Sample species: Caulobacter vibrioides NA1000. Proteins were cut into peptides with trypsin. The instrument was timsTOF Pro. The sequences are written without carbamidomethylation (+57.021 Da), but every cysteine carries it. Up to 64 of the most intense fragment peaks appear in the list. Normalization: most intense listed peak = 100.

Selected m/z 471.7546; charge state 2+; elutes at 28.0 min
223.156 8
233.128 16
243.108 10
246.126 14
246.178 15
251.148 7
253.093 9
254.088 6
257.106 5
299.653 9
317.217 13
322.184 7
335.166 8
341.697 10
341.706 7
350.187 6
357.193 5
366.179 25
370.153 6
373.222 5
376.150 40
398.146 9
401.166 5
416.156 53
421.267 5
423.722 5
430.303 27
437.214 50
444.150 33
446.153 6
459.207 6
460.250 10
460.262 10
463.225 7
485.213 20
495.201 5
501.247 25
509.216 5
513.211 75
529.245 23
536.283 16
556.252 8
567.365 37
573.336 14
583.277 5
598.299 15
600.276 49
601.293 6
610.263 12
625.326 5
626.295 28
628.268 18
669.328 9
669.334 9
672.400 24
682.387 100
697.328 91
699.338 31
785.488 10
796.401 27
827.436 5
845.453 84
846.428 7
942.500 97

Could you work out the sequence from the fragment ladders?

The precursor has m/z 471.7546 and charge 2+, which gives a neutral mass of 941.495 Da.

y series, read from the C-terminus, starting from water plus a proton (19.018):
y2 246.178: +227.160 = tentatively K + V, order unknown
y3 317.217: +71.039 = A
y4 430.303: +113.086 = L/I
y5 567.365: +137.062 = H
y6 682.387: +115.022 = D
y7 845.453: +163.066 = Y
From the end of the y ladder to the whole peptide (MH+): 97.05 = P

Series: b; read from: N-terminus; start: a proton (1.007):
b? 376.150: +375.143 = a gap, left open
b? 513.211: +137.061 = H
b? 626.295: +113.084 = L/I
b? 697.328: +71.033 = A
b? 796.401: +99.073 = V
Remainder from the last b ion to MH+ minus water: 128.09 = K

So the match is PYDHIAVK, and its mass works out to 941.497 Da. Note that the steps do not separate L from I.

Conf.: 99%
Ions assigned:
* 246.178 = y2
* 317.217 = y3
* 430.303 = y4
* 567.365 = y5
* 682.387 = y6
* 341.697 = y6++
* 845.453 = y7
* 376.150 = b3
* 513.211 = b4
* 257.106 = b4++
* 626.295 = b5
* 697.328 = b6
* 796.401 = b7
* 827.436 = y7-H2O
* 243.108 = b2-H2O
* 495.201 = b4-H2O
* 233.128 = a2
* 485.213 = a4
* 598.299 = a5
* 669.334 = a6
* 942.500 = precursor
* 223.156 = int. HI-CO
* 251.148 = int. HI
* 253.093 = int. DH
* 366.179 = int. DHI
* 416.156 = int. YDH
* 437.214 = int. DHIA